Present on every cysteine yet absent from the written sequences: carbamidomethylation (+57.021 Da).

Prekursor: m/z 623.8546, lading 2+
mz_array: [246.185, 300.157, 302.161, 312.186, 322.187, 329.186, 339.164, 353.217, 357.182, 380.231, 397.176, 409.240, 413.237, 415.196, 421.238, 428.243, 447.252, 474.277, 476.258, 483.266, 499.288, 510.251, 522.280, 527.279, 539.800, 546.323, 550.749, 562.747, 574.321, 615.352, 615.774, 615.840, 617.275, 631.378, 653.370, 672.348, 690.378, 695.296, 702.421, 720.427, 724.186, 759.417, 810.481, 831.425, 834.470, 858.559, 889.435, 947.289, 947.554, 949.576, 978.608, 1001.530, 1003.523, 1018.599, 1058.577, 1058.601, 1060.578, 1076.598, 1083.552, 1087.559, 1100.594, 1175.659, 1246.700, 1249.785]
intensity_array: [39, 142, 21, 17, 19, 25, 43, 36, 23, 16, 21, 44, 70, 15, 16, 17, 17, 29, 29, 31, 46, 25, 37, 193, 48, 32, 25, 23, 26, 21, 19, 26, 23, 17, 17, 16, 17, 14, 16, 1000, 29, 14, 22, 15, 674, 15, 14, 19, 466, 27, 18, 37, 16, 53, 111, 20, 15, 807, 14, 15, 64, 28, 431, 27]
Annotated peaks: y2 = 246.185 | b3 = 300.157 | y3 = 409.240 | b4 = 413.237 | y7 2+ = 474.277 | a5 = 499.288 | b5-NH3 = 510.251 | b5 = 527.279 | internal PK[+86.0368]YV = 574.321 | precursor-NH3 2+ = 615.352 | y5 = 720.427 | y6 = 834.470 | y7 = 947.554 | b8 = 1001.530 | y8-H2O = 1058.577 | y8 = 1076.598 | b9-NH3 = 1083.552 | b9 = 1100.594 | y9 = 1175.659 | precursor = 1246.700
Proposed peptide: AVELNPK[+86.0368]YVK
Probability: 85%
Also possible: something unlisted 15%
Elemental formula: C58H95N13O17
Monoisotopic mass: 1245.6969 Da
Error: -1.8 ppm
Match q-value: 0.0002
Measured neutral mass: 1245.695 Da
Order not fixed by the main ion series: P6-K7

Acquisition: Sample organism: Mus musculus. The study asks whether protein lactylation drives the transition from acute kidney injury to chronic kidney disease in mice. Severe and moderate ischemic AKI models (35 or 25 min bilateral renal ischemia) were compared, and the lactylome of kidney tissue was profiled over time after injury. Recorded for this sample: material: kidney. The sample was digested using trypsin. Instrument for these spectra: timsTOF Pro. Fragments with a clear isotope pattern were recalculated as singly charged ions.